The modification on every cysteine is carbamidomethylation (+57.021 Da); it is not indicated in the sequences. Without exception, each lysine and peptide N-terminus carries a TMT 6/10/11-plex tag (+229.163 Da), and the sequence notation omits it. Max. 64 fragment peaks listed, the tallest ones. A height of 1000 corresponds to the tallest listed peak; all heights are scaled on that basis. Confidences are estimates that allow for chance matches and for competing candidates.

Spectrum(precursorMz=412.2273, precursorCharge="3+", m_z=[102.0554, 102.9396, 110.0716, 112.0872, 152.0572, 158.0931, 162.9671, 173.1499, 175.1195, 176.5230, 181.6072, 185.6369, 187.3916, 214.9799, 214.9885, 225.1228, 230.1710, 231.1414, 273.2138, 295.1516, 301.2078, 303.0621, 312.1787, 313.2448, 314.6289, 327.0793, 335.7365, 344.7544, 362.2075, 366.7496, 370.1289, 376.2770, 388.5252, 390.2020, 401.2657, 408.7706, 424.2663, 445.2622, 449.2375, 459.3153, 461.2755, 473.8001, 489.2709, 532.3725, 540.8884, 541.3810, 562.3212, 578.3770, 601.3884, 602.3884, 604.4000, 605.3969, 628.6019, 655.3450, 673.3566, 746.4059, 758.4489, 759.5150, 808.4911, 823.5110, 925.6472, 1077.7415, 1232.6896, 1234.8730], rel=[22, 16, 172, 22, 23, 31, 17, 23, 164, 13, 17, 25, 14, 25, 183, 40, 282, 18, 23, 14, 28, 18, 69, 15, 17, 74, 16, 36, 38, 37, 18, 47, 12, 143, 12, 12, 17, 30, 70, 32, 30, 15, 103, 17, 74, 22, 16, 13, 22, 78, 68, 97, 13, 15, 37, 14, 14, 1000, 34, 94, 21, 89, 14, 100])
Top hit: CVPSLHHR
ID confidence: 99%
Formula: C50[13C]4H88N17[15N]O13S
Error: -0.2 ppm
Bonds covered: 6 of 7
Protein's organism: Homo sapiens
Precursor neutral mass: 1233.660 Da
Peak labels:
175.1195  y1
312.1787  y2
449.2375  y3
225.1228  y3^2
562.3212  y4
746.4059  y6
390.2020  b1
489.2709  b2
673.3566  b4
158.0931  y1-17
295.1516  y2-17
655.3450  b4-18
362.2075  a1
461.2755  a2
110.0716  H immonium
112.0872  R-17 immonium
230.1710  cleaved tag

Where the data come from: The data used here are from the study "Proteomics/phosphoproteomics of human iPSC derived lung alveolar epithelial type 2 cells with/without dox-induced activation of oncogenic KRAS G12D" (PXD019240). In terms of species, the sample is from Homo sapiens. The sample: strain: iPSC line with NKX2-1 GFP and SFTPC tdTomato reporters; material: iPSC-derived alveolar epithelial type 2 cells; genotype: doxycycline-inducible KRAS G12D in AAVS1; extract: whole proteome; tmt mix: doxycycline vs vehicle. Cleaved with trypsin. Run on Q Exactive HF-X. These are deconvoluted peaks, so an ion of higher charge, the precursor included, can appear at its 1+ m/z.